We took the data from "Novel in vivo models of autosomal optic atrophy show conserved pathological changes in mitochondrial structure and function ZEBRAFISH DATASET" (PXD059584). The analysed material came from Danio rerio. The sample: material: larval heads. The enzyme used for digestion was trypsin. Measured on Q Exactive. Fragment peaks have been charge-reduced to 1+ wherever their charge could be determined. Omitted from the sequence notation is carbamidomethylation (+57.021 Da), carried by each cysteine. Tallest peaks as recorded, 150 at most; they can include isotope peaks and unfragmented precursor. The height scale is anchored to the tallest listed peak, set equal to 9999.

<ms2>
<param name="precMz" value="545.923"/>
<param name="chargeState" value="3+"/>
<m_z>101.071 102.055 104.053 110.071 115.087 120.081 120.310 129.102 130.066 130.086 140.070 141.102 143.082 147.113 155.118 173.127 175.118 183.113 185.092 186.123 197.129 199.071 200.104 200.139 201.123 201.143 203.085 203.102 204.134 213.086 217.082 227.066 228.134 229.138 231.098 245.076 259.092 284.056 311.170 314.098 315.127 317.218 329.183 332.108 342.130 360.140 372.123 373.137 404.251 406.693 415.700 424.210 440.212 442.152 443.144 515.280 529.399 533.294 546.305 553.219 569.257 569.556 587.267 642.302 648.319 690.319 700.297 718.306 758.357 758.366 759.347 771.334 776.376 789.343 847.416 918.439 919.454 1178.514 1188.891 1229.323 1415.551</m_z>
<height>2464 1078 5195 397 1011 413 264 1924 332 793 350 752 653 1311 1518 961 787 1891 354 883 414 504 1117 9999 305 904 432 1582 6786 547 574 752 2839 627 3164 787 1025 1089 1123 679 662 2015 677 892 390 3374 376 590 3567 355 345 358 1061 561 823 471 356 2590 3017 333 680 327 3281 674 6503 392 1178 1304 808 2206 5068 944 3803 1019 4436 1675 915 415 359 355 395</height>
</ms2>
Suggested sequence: NLTEEMAAQDESIGK [very strong]
Monoisotopic mass: 1634.7458 Da
Explained intensity: 84%
Bond coverage: 12 of 14
Ion assignments:
| m/z | ion |
|---|---|
| 101.071 | imm(Q) |
| 102.055 | imm(E) |
| 104.053 | imm(M) |
| 115.087 | int(AA-CO) |
| 129.102 | y1-H2O |
| 130.086 | y1-NH3 |
| 143.082 | int(AA) |
| 147.113 | y1 |
| 173.127 | int(SI-CO) |
| 183.113 | int(SI-H2O) |
| 186.123 | y2-H2O |
| 199.071 | int(ES-H2O) |
| 200.104 | int(AQ) |
| 200.139 | a2 |
| 201.123 | int(SI) |
| 201.143 | a2 isotope |
| 203.085 | int(MA) |
| 203.102 | int(TE-CO) |
| 204.134 | y2 |
| 213.086 | int(TE-H2O) |
| 217.082 | int(ES) |
| 227.066 | int(DE-H2O) |
| 228.134 | b2 |
| 229.138 | b2 isotope |
| 231.098 | int(TE) |
| 245.076 | int(DE) |
| 259.092 | int(EE) |
| 311.170 | b3-H2O |
| 314.098 | int(DES-H2O) |
| 315.127 | int(AQD) |
| 317.218 | y3 |
| 329.183 | b3 |
| 332.108 | int(DES) |
| 342.130 | int(TEE-H2O) |
| 360.140 | int(TEE) |
| 373.137 | int(QDE) |
| 404.251 | y4 |
| 415.700 | y8-NH3++ |
| 424.210 | y8++ |
| 440.212 | b4-H2O |
| 515.280 | y5-H2O |
| 533.294 | y5 |
| 569.257 | b5-H2O |
| 587.267 | b5 |
| 648.319 | y6 |
| 700.297 | b6-H2O |
| 718.306 | b6 |
| 758.366 | y7-H2O |
| 759.347 | y7-NH3 |
| 771.334 | b7-H2O |
| 776.376 | y7 |
| 789.343 | b7 |
| 847.416 | y8 |